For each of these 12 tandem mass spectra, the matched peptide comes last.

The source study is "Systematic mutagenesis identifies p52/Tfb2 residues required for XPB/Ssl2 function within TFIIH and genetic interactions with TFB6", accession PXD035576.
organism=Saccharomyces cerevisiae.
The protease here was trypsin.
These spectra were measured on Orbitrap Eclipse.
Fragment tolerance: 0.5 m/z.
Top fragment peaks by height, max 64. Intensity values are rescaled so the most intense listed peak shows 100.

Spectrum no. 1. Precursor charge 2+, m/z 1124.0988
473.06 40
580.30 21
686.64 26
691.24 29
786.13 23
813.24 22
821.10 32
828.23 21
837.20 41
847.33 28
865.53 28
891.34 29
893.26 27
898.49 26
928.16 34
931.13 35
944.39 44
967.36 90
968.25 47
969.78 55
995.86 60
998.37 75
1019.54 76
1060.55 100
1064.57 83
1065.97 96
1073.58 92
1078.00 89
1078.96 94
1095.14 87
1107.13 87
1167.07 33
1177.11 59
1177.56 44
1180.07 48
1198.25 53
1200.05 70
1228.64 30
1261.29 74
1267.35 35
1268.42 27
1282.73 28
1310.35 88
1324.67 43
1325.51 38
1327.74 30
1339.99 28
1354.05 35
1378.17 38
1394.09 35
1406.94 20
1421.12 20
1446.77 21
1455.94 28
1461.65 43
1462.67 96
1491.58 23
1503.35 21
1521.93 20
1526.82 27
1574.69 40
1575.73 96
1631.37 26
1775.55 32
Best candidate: MDLVDVLHFIFMLGALEVGK (probable)
Monoisotopic mass: 2246.1843 Da
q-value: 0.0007
Precursor neutral mass: 2246.183 Da
Ions assigned: 580.30 y11-H2O^2, 786.13 b7 or y8, 944.39 y17^2, 1064.57 y10, 1177.56 y11, 1324.67 y12, 1325.51 y12 isotope, 1461.65 y13 or b12, 1574.69 y14 or b13

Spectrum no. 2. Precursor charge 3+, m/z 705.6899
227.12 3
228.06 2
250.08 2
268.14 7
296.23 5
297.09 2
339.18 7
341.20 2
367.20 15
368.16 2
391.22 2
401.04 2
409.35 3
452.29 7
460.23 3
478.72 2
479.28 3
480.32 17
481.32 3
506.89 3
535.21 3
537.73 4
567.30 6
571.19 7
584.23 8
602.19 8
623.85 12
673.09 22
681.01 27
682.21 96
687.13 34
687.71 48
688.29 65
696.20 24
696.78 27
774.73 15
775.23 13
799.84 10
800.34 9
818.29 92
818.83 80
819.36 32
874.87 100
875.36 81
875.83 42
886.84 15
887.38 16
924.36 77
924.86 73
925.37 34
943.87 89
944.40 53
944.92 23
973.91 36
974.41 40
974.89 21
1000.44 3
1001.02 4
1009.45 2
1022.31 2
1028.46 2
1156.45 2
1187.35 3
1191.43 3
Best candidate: APVVISESEEDEDRVAITR (confident)
Monoisotopic mass: 2114.0491 Da
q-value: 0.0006
Precursor neutral mass: 2114.048 Da
Ions assigned: 268.14 b3, 367.20 b4, 368.16 b4 isotope, 452.29 a5, 460.23 y4, 480.32 b5, 481.32 b5 isotope, 537.73 y9^2, 567.30 b6, 602.19 y10^2, 682.21 y18^3, 696.20 b7, 774.73 y13^2, 818.29 y14^2, 874.87 y15^2, 924.36 y16^2, 974.41 y17^2, 1156.45 b11

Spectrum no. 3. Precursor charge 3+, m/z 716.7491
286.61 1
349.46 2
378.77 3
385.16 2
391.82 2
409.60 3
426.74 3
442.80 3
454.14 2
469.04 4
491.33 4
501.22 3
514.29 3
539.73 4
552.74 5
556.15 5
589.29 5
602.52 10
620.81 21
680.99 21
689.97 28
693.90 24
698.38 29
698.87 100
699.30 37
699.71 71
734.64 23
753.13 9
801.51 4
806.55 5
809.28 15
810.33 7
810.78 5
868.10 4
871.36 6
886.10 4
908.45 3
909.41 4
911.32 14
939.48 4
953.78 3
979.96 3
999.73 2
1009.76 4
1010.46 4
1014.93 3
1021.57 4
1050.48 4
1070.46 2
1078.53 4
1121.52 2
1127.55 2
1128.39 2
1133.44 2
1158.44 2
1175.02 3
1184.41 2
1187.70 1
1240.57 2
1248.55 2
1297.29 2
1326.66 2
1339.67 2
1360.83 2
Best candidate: VTLASILTTAVGLVSPSFMLK (probable)
Monoisotopic mass: 2147.2276 Da
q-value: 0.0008
Precursor neutral mass: 2147.225 Da
Ions assigned: 385.16 b4, 454.14 b5-H2O, 539.73 y10^2, 589.29 y11^2, 620.81 b13^2, 698.38 b7, 809.28 y7, 810.33 y7 isotope, 908.45 y8, 1021.57 y9, 1070.46 b11, 1078.53 y10, 1127.55 b12, 1339.67 b14

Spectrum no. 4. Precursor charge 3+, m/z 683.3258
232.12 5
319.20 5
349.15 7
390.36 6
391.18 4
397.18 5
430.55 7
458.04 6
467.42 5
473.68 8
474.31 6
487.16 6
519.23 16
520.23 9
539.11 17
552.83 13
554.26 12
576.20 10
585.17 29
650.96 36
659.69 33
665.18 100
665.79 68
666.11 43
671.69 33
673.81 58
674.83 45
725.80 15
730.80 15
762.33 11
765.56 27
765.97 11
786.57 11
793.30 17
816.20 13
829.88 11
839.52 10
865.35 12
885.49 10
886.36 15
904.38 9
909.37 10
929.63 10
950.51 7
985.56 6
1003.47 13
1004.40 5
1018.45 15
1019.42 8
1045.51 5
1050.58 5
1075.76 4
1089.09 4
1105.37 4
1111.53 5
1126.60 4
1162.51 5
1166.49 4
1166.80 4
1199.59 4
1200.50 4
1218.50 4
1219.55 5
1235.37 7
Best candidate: ATMSAEEALVYSYIEASGR (confident)
Monoisotopic mass: 2046.9568 Da
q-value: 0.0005
Precursor neutral mass: 2046.956 Da
Ions assigned: 232.12 y2, 319.20 y3, 390.36 y4, 519.23 y5, 665.18 y12^2, 765.56 b14^2, 829.88 b15^2 or y15^2, 865.35 b16^2 or y8-NH3, 886.36 b9-H2O, 904.38 b9, 909.37 b17^2, 929.63 y17-H2O^2, 985.56 b10-H2O, 1003.47 b10, 1004.40 b10 isotope, 1045.51 y9, 1126.60 y10-H2O, 1166.49 b11

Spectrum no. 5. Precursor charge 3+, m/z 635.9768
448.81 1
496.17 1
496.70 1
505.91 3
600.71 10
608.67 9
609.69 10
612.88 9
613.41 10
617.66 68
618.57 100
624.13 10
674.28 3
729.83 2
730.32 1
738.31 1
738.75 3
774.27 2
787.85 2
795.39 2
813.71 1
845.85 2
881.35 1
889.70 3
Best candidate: QSTNQNQNGTHQPQPVK (probable)
Monoisotopic mass: 1904.9089 Da
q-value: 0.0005
Precursor neutral mass: 1904.909 Da
Ions assigned: 608.67 y11-H2O^2 or y11-NH3^2, 617.66 y11^2, 674.28 y12^2, 738.75 y13^2, 889.70 y16^2

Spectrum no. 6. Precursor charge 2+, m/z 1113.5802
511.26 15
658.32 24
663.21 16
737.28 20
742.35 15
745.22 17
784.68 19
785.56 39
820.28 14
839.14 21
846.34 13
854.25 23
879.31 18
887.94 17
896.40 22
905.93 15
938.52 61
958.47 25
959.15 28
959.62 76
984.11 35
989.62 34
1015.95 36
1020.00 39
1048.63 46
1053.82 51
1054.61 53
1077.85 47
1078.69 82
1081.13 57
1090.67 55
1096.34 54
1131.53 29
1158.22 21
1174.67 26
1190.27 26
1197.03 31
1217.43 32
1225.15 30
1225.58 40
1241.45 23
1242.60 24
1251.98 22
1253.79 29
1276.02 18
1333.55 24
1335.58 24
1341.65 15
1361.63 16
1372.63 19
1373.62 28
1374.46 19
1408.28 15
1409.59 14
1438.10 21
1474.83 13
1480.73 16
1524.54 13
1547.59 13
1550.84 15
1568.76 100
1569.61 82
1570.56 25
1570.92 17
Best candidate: TFFDFPVMDSTPVLLILDR (probable)
Monoisotopic mass: 2225.1442 Da
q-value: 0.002
Precursor neutral mass: 2225.146 Da
Ions assigned: 511.26 b4, 658.32 b5, 737.28 b6-H2O, 742.35 y6, 854.25 b7, 938.52 y8, 989.62 y17^2, 1372.63 y12, 1550.84 y14-H2O, 1568.76 y14, 1569.61 y14 isotope

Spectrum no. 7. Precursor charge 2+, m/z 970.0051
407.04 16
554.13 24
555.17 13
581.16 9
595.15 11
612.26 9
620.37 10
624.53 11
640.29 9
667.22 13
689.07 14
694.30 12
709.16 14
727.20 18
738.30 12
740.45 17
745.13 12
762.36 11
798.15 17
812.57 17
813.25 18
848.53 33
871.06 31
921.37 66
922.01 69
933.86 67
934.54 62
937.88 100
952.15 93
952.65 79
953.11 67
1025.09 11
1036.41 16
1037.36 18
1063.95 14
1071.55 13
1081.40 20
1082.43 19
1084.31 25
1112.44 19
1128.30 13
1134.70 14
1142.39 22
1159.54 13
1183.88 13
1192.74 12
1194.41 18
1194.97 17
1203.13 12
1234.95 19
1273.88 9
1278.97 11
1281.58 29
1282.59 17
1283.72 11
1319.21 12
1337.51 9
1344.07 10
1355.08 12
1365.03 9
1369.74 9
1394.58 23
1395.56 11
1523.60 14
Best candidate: MLATQLSLDDLALFMTR (probable)
Monoisotopic mass: 1937.9955 Da
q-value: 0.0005
Precursor neutral mass: 1937.996 Da
Ions assigned: 407.04 y3, 554.13 y4, 640.29 b6-H2O, 667.22 y5, 727.20 b7-H2O, 738.30 y6, 745.13 b7, 812.57 y14^2, 1081.40 y9, 1194.41 y10, 1281.58 y11, 1282.59 y11 isotope, 1394.58 y12, 1395.56 y12 isotope

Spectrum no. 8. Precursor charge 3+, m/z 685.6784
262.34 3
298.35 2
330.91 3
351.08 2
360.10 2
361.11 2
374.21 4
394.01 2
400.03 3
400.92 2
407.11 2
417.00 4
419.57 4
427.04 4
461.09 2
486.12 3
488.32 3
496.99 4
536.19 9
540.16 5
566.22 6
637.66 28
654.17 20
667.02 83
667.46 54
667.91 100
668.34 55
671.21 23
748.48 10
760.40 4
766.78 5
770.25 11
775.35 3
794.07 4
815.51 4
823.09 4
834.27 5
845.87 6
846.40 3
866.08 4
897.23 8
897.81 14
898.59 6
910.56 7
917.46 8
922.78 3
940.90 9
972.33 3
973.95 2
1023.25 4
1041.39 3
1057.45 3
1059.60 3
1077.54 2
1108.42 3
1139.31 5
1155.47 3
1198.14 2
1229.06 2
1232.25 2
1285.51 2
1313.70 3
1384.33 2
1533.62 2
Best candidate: YDSPVASLFSAFVFYVSR (probable)
Monoisotopic mass: 2054.0149 Da
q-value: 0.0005
Precursor neutral mass: 2054.013 Da
Ions assigned: 361.11 y3, 654.17 y5-NH3, 667.91 y11^2, 671.21 y5, 770.25 y6, 897.81 b16^2, 917.46 y7, 940.90 b17^2, 1057.45 y9-H2O, 1285.51 b12

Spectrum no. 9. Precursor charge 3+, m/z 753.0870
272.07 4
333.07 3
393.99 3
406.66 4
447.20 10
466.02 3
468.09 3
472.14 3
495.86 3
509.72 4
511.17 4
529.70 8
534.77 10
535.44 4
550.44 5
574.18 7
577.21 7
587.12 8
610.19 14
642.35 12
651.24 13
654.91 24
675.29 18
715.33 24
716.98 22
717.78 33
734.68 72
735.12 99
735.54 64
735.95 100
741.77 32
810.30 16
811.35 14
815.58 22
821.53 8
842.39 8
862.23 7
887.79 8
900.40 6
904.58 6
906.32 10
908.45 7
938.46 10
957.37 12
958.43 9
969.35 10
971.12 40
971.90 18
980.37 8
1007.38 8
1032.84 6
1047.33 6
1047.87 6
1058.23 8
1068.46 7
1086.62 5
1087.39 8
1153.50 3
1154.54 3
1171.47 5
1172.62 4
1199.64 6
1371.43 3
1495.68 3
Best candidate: WLSVTSLLSVLTFSIYNSVK (confident)
Monoisotopic mass: 2256.2406 Da
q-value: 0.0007
Precursor neutral mass: 2256.239 Da
Ions assigned: 272.07 a2, 333.07 y3, 447.20 y4, 468.09 b4-H2O, 529.70 y9^2, 534.77 b10-H2O^2, 577.21 y10-H2O^2, 587.12 b5, 610.19 y5, 651.24 b12^2, 715.33 b13-H2O^2, 735.95 y13^2, 810.30 y7, 815.58 b15-H2O^2, 900.40 b8, 906.32 b16^2, 957.37 y8, 958.43 y8 isotope, 969.35 b9-H2O, 1058.23 y9, 1068.46 b10-H2O, 1086.62 b10, 1153.50 y10-H2O, 1171.47 y10, 1172.62 y10 isotope, 1199.64 b11

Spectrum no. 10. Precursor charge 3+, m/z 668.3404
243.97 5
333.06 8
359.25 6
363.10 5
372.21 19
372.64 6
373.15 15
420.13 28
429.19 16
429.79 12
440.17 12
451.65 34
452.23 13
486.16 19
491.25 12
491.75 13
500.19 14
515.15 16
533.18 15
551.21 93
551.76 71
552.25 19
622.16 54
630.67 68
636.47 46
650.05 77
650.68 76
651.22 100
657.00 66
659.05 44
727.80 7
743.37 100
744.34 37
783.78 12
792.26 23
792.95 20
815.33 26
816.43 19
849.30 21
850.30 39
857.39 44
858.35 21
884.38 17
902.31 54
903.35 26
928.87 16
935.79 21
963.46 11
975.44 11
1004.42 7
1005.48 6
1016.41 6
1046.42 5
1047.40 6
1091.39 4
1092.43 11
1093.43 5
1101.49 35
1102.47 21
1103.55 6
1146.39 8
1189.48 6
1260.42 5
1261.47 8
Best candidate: KIEENSNSPFNPLLSGEK (confident)
Monoisotopic mass: 2002.0007 Da
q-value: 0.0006
Precursor neutral mass: 2001.999 Da
Ions assigned: 333.06 y3, 372.21 y7^2, 420.13 y4, 429.19 y8^2, 451.65 b8^2, 491.25 b9-H2O^2, 500.19 b4 or b9^2, 515.15 y5-H2O, 533.18 y5, 551.21 y10^2, 630.67 b11^2, 743.37 y7, 744.34 y7 isotope, 783.78 b14-NH3^2 or b14-H2O^2, 792.26 b14^2, 815.33 b7, 857.39 y8, 858.35 y8 isotope, 884.38 b8-H2O, 902.31 b8, 903.35 b8 isotope, 928.87 b17^2 or y17-H2O^2, 1004.42 y9, 1005.48 y9 isotope, 1101.49 y10, 1102.47 y10 isotope, 1146.39 b10, 1260.42 b11

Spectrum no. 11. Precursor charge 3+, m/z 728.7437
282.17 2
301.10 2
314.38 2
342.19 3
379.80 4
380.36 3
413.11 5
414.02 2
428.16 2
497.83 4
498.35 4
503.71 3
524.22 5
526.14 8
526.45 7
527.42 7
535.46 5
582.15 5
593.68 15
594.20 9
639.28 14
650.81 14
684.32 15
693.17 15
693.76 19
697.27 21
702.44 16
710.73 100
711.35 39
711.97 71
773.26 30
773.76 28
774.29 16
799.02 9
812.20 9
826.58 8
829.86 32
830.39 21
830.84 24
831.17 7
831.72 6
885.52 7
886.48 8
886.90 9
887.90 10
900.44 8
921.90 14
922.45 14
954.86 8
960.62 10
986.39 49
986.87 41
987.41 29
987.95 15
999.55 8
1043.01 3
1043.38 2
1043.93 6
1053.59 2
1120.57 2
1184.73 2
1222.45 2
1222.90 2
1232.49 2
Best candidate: VLEALIVFLNAHLAFNSANK (probable)
Monoisotopic mass: 2183.2103 Da
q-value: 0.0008
Precursor neutral mass: 2183.209 Da
Ions assigned: 342.19 b3, 413.11 b4, 498.35 a5, 526.14 b5, 593.68 y11^2, 639.28 b6, 650.81 y12^2, 773.26 y14^2, 826.58 b15^2, 829.86 y15^2, 885.52 b8, 886.90 y16^2, 921.90 y17^2, 986.39 y18^2, 1043.01 y19^2

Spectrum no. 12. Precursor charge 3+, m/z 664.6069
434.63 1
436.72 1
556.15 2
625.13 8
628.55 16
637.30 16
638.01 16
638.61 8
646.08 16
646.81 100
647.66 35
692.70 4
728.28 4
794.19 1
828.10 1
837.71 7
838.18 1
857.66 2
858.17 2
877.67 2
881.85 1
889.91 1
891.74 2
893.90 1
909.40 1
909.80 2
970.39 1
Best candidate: SSGSSMATPTHSDSHEDMK (probable)
Monoisotopic mass: 1990.7997 Da
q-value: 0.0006
Precursor neutral mass: 1990.799 Da
Ions assigned: 692.70 y12^2, 837.71 y15^2, 909.80 y17^2